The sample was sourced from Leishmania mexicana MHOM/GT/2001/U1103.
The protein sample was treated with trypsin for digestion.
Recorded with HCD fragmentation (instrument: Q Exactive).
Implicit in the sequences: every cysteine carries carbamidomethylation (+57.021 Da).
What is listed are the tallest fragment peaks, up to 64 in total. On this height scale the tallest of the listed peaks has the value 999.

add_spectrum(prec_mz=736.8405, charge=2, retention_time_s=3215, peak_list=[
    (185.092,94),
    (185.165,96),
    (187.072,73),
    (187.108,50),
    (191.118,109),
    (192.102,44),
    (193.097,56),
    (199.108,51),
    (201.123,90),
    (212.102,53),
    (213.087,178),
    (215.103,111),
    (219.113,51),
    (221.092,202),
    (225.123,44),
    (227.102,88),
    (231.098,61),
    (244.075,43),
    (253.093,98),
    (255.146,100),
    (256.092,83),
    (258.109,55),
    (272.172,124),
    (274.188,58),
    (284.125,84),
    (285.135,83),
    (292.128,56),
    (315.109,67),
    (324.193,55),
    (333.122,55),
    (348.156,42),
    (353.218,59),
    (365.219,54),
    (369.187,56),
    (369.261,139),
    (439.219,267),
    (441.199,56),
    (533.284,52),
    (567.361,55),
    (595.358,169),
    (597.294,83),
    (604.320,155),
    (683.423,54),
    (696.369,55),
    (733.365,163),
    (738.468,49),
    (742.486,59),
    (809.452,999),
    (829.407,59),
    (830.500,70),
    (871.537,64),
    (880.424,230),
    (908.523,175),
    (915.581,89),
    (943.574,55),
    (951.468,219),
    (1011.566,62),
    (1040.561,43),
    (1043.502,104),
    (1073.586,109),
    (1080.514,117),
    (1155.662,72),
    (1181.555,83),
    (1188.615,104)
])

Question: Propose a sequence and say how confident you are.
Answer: YGATEAFEAFNPR
Certainty: 90%

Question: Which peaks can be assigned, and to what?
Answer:
mz,ion
193.097,a2
221.092,b2
255.146,y2-NH3
272.172,y2
292.128,b3
348.156,EAF internal
369.187,y3-NH3
533.284,y4
604.320,y5
733.365,y6
880.424,y7
951.468,y8
1080.514,y9
1181.555,y10

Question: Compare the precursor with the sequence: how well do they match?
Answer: The theoretical value, m/z 736.8439, yields a relative error of -4.6 ppm.